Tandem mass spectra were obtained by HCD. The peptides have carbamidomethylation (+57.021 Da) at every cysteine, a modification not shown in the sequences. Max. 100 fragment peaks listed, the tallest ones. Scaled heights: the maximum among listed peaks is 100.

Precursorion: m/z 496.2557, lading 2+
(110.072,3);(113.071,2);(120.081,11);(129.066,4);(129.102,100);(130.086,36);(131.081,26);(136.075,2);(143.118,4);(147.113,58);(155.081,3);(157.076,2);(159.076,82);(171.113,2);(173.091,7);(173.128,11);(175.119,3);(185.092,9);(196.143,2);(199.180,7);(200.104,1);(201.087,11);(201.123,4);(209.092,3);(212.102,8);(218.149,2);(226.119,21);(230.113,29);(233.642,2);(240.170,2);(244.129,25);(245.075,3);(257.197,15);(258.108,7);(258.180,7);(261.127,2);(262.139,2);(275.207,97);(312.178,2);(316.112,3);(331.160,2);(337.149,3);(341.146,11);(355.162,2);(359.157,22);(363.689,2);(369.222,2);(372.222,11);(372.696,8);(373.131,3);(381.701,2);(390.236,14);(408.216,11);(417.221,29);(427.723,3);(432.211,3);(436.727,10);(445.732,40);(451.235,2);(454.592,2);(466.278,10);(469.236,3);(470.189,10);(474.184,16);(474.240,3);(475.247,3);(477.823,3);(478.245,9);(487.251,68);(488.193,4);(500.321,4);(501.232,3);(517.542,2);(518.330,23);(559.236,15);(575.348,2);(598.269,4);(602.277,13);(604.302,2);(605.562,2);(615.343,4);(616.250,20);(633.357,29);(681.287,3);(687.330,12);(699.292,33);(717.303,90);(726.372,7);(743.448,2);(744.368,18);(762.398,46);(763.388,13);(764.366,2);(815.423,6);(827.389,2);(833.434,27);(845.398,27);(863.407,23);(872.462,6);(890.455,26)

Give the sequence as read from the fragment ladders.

Precursor at m/z 496.2557 and 2+, hence neutral mass 990.497 Da.

We read the y series from the C-terminus, starting from water plus a proton (19.018):
y1 147.113: +128.095 = K
y2 275.207: +128.094 = K
y3 390.236: +115.029 = D
y4 518.330: +128.094 = K
y5 633.357: +115.027 = D
y6 762.398: +129.041 = E
y7 833.434: +71.036 = A
y8 890.455: +57.021 = G
Remaining mass between the last y ion and MH+: 101.05 = T

The b ladder begins at 1.007 (a proton) and is read from the N-terminus:
b2 159.076: +158.069 = tentatively A + S, or G + T, order unknown
b3 230.113: +71.037 = A
b4 359.157: +129.044 = E
b5 474.184: +115.027 = D
b6 602.277: +128.093 = K
b7 717.303: +115.026 = D
b8 845.398: +128.095 = K
Subtract the last b ion from the whole peptide (MH+, less water): 128.10 = K

Matched peptide: TGAEDKDKK. Calculated mass: 990.498 Da.

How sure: 0.99
Peaks accounted for: int GA = 129.066, y1-H2O = 129.102, y1-NH3 = 130.086, a2 = 131.081, y1 = 147.113, b2 = 159.076, int AE-CO = 173.091, int AE = 201.087, b3-H2O = 212.102, b3 = 230.113, int DK = 244.129, int ED = 245.075, y2-H2O = 257.197, int GAE = 258.108, y2-NH3 = 258.180, y2 = 275.207, int AED = 316.112, a4 = 331.160, b4-H2O = 341.146, b4 = 359.157, y3-H2O = 372.222, y6-H2O++ = 372.696, y6++ = 381.701, y3 = 390.236, y7-H2O++ = 408.216, y7++ = 417.221, y8-H2O++ = 436.727, y8++ = 445.732, b5 = 474.184, prec-H2O++ = 487.251, y4-H2O = 500.321, y4 = 518.330, b6 = 602.277, y5-H2O = 615.343, y5 = 633.357, b7-H2O = 699.292, b7 = 717.303, y6 = 762.398, y7-H2O = 815.423, b8-H2O = 827.389, y7 = 833.434, b8 = 845.398, y8 = 890.455